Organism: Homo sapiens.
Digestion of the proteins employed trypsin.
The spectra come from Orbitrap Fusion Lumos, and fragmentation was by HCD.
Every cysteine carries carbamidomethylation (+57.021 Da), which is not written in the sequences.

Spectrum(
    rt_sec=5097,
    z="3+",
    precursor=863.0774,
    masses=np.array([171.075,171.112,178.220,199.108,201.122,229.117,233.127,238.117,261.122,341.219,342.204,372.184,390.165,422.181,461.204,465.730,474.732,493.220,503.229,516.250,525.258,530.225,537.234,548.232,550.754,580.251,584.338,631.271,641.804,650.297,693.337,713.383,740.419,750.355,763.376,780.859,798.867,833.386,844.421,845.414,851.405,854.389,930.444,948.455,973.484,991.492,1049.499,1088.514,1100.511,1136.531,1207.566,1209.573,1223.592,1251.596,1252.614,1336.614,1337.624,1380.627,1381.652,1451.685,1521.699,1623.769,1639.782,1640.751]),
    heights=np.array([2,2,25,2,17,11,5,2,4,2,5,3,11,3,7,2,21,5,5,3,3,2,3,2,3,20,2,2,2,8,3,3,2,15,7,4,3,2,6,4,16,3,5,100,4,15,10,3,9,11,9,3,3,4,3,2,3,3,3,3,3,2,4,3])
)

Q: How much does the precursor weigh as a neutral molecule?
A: 2586.210 Da, from (m/z − 1.00728) × 3.

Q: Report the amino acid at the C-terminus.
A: R = arginine.

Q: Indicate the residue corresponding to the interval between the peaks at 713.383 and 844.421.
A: The interval measures 131.038 and matches methionine (M), residue mass 131.040.

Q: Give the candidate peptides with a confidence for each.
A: DILK(gg)EMFPYEASTPTGISASCR
Conf.: firm
Other contenders: none

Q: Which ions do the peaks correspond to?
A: int(GI) = 171.112 | int(TP) = 199.108 | a2 = 201.122 | b2 = 229.117 | int(PY-CO) = 233.127 | int(PY) = 261.122 | b3 = 342.204 | int(K(gg)E) = 372.184 | int(PYE) = 390.165 | y3 = 422.181 | int(PYEA) = 461.204 | y9-H2O^2+ = 465.730 | y9^2+ = 474.732 | y4 = 493.220 | int(K(gg)EM) = 503.229 | y10-H2O^2+ = 516.250 | y10^2+ = 525.258 | int(FPYE) = 537.234 | int(PYEAS) = 548.232 | y5 = 580.251 | b4 = 584.338 | int(K(gg)EMF) = 650.297 | y6 = 693.337 | b5 = 713.383 | y7 = 750.355 | y15^2+ = 798.867 | y8-H2O = 833.386 | b6 = 844.421 | y8 = 851.405 | y9-H2O = 930.444 | y9 = 948.455 | b7-H2O = 973.484 | b7 = 991.492 | y10 = 1049.499 | y11 = 1136.531 | y12 = 1207.566 | b9 = 1251.596 | y13 = 1336.614 | y13 M+1 = 1337.624 | b11 = 1451.685 | b12-NH3 = 1521.699 | b13 = 1639.782